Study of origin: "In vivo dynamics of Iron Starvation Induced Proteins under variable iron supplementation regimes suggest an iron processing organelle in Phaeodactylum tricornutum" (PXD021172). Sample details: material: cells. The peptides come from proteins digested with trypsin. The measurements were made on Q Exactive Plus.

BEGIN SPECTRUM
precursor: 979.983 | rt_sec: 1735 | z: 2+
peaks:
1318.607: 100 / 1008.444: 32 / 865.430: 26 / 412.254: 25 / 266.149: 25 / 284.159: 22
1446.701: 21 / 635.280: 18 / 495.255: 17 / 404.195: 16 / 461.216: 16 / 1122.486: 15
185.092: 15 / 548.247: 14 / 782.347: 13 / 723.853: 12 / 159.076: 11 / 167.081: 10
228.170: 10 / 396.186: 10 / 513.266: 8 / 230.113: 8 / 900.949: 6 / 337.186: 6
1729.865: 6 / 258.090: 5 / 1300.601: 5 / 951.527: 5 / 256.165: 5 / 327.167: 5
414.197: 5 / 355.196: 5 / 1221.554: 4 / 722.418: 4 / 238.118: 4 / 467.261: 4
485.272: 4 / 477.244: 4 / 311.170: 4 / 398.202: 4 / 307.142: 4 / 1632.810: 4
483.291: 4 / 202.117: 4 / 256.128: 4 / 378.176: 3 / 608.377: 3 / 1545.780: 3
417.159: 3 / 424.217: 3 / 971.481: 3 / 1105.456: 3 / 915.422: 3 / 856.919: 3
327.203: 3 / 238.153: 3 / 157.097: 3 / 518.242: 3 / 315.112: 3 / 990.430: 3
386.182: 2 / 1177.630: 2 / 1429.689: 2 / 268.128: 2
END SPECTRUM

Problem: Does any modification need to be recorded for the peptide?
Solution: Yes, the peptide is modified: carbamidomethylation on C18.

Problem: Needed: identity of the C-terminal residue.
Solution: The residue is lysine (K).

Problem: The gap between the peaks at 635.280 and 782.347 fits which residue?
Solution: The residue mass of phenylalanine (F) is 147.068, which matches the gap of 147.067.

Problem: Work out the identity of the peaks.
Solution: 1318.607 y12 | 1008.444 y9 | 865.430 y16(2+) | 412.254 int PSVK | 266.149 int PSV-H2O | 284.159 int PSV | 1446.701 y13 | 635.280 y6 | 495.255 b6-H2O | 404.195 y3 | 461.216 y4 | 1122.486 y10 | 185.092 int PS | 548.247 y5 | 782.347 y7 | 723.853 y13(2+) | 159.076 b2 | 167.081 int PS-H2O | 228.170 int VK | 396.186 b5-H2O | 513.266 b6 | 230.113 b3 | 900.949 y17(2+) | 1729.865 y16 | 258.090 int PC(+57.02) | 1300.601 y12-H2O | 951.527 b10 | 327.167 b4 | 414.197 b5 | 355.196 int APSV | 1221.554 y11 | 238.118 int APS-H2O | 467.261 b10-H2O(2+) | 485.272 a6 | 311.170 int PVN | 307.142 y2 | 1632.810 y15 | 202.117 a3 | 256.128 int APS | 608.377 int PSVKPV | 1545.780 y14 | 1105.456 y10-NH3 | 856.919 y16-NH3(2+) | 157.097 int PS-CO | 315.112 int GPC(+57.02) | 990.430 y9-H2O | 386.182 y3-H2O

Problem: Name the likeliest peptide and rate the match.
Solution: {"SAAPSVKPVNPEFSSGPC(+57.02)K": "99%"}

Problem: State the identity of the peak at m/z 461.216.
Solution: m/z 461.216 = y4; the last 4 residues (GPCK), charge 1+.

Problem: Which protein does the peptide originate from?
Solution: phosphoserine transaminase (PSAT, B7FRD6), residues 32 to 50.

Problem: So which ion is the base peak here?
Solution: The ion at m/z 1318.607 is y12, corresponding to the last 12 residues (PVNPEFSSGPCK), charge 1+.